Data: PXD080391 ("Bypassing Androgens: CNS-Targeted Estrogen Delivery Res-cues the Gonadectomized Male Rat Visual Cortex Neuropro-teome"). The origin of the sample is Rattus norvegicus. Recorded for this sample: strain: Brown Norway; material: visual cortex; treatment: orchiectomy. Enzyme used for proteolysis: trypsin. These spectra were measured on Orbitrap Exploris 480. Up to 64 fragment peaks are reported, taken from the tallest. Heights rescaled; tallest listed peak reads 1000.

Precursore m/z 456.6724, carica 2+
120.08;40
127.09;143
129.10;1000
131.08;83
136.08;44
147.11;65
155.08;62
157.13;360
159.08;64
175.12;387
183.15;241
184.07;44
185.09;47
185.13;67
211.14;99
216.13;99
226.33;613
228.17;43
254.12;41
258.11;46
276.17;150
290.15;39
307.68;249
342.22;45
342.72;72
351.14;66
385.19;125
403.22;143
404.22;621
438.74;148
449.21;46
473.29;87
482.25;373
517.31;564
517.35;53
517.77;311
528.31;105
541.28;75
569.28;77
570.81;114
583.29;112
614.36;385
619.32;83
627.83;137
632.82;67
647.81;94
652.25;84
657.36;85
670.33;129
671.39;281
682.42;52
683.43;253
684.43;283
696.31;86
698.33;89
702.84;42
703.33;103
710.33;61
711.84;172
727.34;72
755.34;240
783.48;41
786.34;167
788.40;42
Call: MEAC[+57.0215]MDR
Match confidence: 0.90
Elemental formula: C33H57N11O13S3
Calculated mass: 911.3299 Da
Error: +0.3 ppm
Matched intensity: 5%
Backbone bonds with an ion: 3 of 6
From protein: Guanine nucleotide-binding protein subunit gamma (Gng4, A0A8I6AF64)
Location: 164-170
Peak labels:
y1 175.12
y5 652.25
y2 290.15